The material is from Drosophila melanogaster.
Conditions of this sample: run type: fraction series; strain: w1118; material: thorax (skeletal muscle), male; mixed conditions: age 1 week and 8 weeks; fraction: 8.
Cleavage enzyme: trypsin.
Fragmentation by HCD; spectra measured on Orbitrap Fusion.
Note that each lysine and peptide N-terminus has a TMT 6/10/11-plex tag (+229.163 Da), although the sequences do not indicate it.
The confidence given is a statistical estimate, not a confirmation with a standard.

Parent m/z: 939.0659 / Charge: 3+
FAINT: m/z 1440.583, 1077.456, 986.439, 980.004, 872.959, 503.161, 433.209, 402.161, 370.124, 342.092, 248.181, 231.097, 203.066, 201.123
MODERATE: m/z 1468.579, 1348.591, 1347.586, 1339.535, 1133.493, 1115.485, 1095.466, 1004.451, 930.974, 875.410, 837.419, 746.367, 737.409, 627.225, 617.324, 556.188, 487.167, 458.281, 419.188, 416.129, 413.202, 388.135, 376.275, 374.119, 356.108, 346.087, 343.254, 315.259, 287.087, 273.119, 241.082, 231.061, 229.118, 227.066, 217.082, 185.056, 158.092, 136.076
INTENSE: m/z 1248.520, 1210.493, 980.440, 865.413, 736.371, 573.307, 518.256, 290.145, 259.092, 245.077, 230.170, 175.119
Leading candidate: IDDYEDDDEEVDEEEEVVEDR, strong
PTMs: only the fixed ones
Molecular formula: C112[13C]4H172N25[15N]O55
Calculated monoisotopic mass: 2814.1566 Da
Error: +6.8 ppm
Precursor neutral mass: 2814.176 Da
Fragment matches: immonium Y 136.076, y1-NH3 158.092, y1 175.119, EV-CO internal 201.123, DD-CO internal 203.066, ED-CO internal 217.082, ED-H2O internal 227.066, EV internal 229.118, intact tag 230.170, DD internal 231.061, EE-CO internal 231.097, EE-H2O internal 241.082, ED internal 245.077, EE internal 259.092, y2-NH3 273.119, y2 290.145, a1 315.259, b1 343.254, DDD internal 346.087, DEE-H2O internal 356.108, EEE-H2O internal 370.124, DEE internal 374.119, EEE internal 388.135, y3-NH3 402.161, y3 419.188, b2 458.281, DEEE internal 503.161, y4 518.256, b3 573.307, y5 617.324, b4 736.371, y6 746.367, a5 837.419, b5 865.413, y7 875.410, b6 980.440, y8-H2O 986.439, y8 1004.451, b7-H2O 1077.456, b7 1095.466, y9-H2O 1115.485, y9 1133.493, b8 1210.493, y10 1248.520, b9 1339.535, y11 1347.586, y11+i 1348.591, a10 1440.583, b10 1468.579